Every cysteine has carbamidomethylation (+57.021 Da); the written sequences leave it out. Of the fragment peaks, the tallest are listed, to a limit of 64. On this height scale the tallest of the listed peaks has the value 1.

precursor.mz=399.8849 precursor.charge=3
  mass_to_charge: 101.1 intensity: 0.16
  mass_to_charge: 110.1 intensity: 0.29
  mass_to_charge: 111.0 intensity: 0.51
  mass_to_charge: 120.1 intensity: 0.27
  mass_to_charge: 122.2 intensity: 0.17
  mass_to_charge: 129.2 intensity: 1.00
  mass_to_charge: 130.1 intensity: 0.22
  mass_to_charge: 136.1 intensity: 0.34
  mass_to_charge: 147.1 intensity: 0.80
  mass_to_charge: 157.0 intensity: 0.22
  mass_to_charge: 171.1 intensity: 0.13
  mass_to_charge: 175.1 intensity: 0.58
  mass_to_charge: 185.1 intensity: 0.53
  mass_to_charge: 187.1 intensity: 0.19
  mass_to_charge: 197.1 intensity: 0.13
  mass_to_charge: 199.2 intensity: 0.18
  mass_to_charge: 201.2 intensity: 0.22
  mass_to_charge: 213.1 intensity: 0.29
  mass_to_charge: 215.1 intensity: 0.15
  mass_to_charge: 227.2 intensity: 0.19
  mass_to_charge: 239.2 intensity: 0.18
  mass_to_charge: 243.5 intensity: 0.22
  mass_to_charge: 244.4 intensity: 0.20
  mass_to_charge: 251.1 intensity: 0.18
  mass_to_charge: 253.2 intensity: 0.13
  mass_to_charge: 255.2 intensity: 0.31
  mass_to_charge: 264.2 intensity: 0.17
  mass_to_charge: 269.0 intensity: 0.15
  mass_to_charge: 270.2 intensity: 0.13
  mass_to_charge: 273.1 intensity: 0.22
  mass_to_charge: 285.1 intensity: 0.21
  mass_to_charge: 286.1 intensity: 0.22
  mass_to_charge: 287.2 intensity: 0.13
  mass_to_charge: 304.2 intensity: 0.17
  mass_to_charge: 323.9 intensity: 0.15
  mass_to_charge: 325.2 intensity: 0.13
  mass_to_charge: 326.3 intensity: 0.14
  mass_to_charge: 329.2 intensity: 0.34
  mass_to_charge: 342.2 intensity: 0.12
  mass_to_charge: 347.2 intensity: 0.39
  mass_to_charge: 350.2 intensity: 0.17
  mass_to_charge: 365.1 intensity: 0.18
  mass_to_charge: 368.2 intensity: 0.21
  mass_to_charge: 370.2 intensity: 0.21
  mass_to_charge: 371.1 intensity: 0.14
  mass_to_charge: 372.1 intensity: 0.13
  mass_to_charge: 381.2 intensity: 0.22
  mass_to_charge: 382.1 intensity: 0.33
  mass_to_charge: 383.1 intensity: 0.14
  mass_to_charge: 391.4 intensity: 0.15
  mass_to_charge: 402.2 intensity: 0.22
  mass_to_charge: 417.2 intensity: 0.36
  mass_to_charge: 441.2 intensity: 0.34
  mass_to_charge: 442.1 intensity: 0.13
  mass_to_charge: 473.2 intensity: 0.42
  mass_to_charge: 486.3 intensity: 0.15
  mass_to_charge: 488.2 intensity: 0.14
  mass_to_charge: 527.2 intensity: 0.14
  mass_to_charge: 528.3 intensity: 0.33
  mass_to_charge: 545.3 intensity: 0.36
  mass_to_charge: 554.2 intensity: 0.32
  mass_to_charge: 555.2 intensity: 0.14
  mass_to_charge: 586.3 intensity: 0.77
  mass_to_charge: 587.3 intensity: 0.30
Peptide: THMALVQLER (firm)
Molecular formula: C51H88N16O15S
Calculated monoisotopic mass: 1196.6336 Da
Mass error: -0.6 ppm
Share of listed intensity explained: 24%
Cleavages seen: 8 of 9
Taxon: Mus musculus
Observed mass: 1196.633 Da
Residues whose order the peaks leave open: T1-H2
Fragment annotation:
  mass_to_charge: 101.1 intensity: 0.16 ion: none
  mass_to_charge: 110.1 intensity: 0.29 ion: imm(H)
  mass_to_charge: 111.0 intensity: 0.51 ion: none
  mass_to_charge: 120.1 intensity: 0.27 ion: b2 2+
  mass_to_charge: 122.2 intensity: 0.17 ion: none
  mass_to_charge: 129.2 intensity: 1.00 ion: none
  mass_to_charge: 130.1 intensity: 0.22 ion: none
  mass_to_charge: 136.1 intensity: 0.34 ion: none
  mass_to_charge: 147.1 intensity: 0.80 ion: none
  mass_to_charge: 157.0 intensity: 0.22 ion: none
  mass_to_charge: 171.1 intensity: 0.13 ion: none
  mass_to_charge: 175.1 intensity: 0.58 ion: y1
  mass_to_charge: 185.1 intensity: 0.53 ion: none
  mass_to_charge: 187.1 intensity: 0.19 ion: none
  mass_to_charge: 197.1 intensity: 0.13 ion: none
  mass_to_charge: 199.2 intensity: 0.18 ion: none
  mass_to_charge: 201.2 intensity: 0.22 ion: none
  mass_to_charge: 213.1 intensity: 0.29 ion: none
  mass_to_charge: 215.1 intensity: 0.15 ion: none
  mass_to_charge: 227.2 intensity: 0.19 ion: none
  mass_to_charge: 239.2 intensity: 0.18 ion: b2
  mass_to_charge: 243.5 intensity: 0.22 ion: none
  mass_to_charge: 244.4 intensity: 0.20 ion: none
  mass_to_charge: 251.1 intensity: 0.18 ion: none
  mass_to_charge: 253.2 intensity: 0.13 ion: none
  mass_to_charge: 255.2 intensity: 0.31 ion: none
  mass_to_charge: 264.2 intensity: 0.17 ion: none
  mass_to_charge: 269.0 intensity: 0.15 ion: none
  mass_to_charge: 270.2 intensity: 0.13 ion: none
  mass_to_charge: 273.1 intensity: 0.22 ion: none
  mass_to_charge: 285.1 intensity: 0.21 ion: none
  mass_to_charge: 286.1 intensity: 0.22 ion: y2-H2O
  mass_to_charge: 287.2 intensity: 0.13 ion: none
  mass_to_charge: 304.2 intensity: 0.17 ion: y2
  mass_to_charge: 323.9 intensity: 0.15 ion: none
  mass_to_charge: 325.2 intensity: 0.13 ion: none
  mass_to_charge: 326.3 intensity: 0.14 ion: none
  mass_to_charge: 329.2 intensity: 0.34 ion: none
  mass_to_charge: 342.2 intensity: 0.12 ion: a3
  mass_to_charge: 347.2 intensity: 0.39 ion: none
  mass_to_charge: 350.2 intensity: 0.17 ion: none
  mass_to_charge: 365.1 intensity: 0.18 ion: none
  mass_to_charge: 368.2 intensity: 0.21 ion: none
  mass_to_charge: 370.2 intensity: 0.21 ion: b3
  mass_to_charge: 371.1 intensity: 0.14 ion: none
  mass_to_charge: 372.1 intensity: 0.13 ion: none
  mass_to_charge: 381.2 intensity: 0.22 ion: none
  mass_to_charge: 382.1 intensity: 0.33 ion: none
  mass_to_charge: 383.1 intensity: 0.14 ion: none
  mass_to_charge: 391.4 intensity: 0.15 ion: b7 2+
  mass_to_charge: 402.2 intensity: 0.22 ion: none
  mass_to_charge: 417.2 intensity: 0.36 ion: y3
  mass_to_charge: 441.2 intensity: 0.34 ion: b4
  mass_to_charge: 442.1 intensity: 0.13 ion: b4 M+1
  mass_to_charge: 473.2 intensity: 0.42 ion: none
  mass_to_charge: 486.3 intensity: 0.15 ion: none
  mass_to_charge: 488.2 intensity: 0.14 ion: none
  mass_to_charge: 527.2 intensity: 0.14 ion: y4-H2O
  mass_to_charge: 528.3 intensity: 0.33 ion: none
  mass_to_charge: 545.3 intensity: 0.36 ion: y4
  mass_to_charge: 554.2 intensity: 0.32 ion: b5
  mass_to_charge: 555.2 intensity: 0.14 ion: b5 M+1
  mass_to_charge: 586.3 intensity: 0.77 ion: none
  mass_to_charge: 587.3 intensity: 0.30 ion: none

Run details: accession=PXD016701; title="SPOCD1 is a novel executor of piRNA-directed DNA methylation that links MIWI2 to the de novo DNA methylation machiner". Organism: Mus musculus. The peptides come from proteins digested with trypsin. How were the spectra acquired? On Orbitrap Fusion Lumos, using HCD. Fragments were measured at unit resolution, so match them within 0.5 m/z.